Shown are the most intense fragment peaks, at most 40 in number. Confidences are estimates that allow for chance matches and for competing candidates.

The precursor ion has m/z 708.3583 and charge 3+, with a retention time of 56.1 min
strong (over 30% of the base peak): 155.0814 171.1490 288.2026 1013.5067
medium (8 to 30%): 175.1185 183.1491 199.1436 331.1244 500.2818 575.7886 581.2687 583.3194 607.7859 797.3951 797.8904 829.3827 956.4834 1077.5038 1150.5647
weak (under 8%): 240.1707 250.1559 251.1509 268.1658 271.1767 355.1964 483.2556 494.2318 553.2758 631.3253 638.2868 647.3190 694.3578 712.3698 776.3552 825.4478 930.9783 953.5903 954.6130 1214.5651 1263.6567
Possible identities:
  VVGPISGADLHGMLEM(ox)PDLR 80%
  VVGPISGADLHGM(ox)LEMPDLR 5%
Protein match: Desmoglein-1 (DSG1, Q02413); Position in protein: 868-887; Organism: Homo sapiens; Measured neutral mass: 2122.053 Da
Peak identities (top candidate):
* 155.0814 = GP internal
* 171.1490 = a2
* 175.1185 = y1
* 199.1436 = b2
* 251.1509 = LH internal
* 268.1658 = GPI internal
* 271.1767 = y2-NH3
* 288.2026 = y2
* 331.1244 = SGAD internal
* 355.1964 = GPIS internal
* 483.2556 = y4-NH3
* 500.2818 = y4
* 575.7886 = y10-CH4SO++
* 583.3194 = y5-CH4SO
* 607.7859 = y10++
* 647.3190 = y5
* 776.3552 = y6
* 825.4478 = y7-CH4SO
* 829.3827 = y15++
* 956.4834 = y8-CH4SO
* 1013.5067 = y9-CH4SO
* 1077.5038 = y9
* 1150.5647 = y10-CH4SO
* 1214.5651 = y10
* 1263.6567 = y11-CH4SO

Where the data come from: The sample under study is from Homo sapiens. Cryo-milled skin was extracted step-wise into a cellular fraction (NaCl/CHAPS), a soluble ECM fraction (chaotrope) and an insoluble ECM fraction (CNBr digest). Each fraction was digested by FASP with trypsin and analysed by nanoLC C18 120-min gradient on an LTQ Orbitrap Velos with top-20 CID. Sample conditions: material: skin, inner arm (sun-protected). Protease: trypsin. Spectra from LTQ Orbitrap Velos.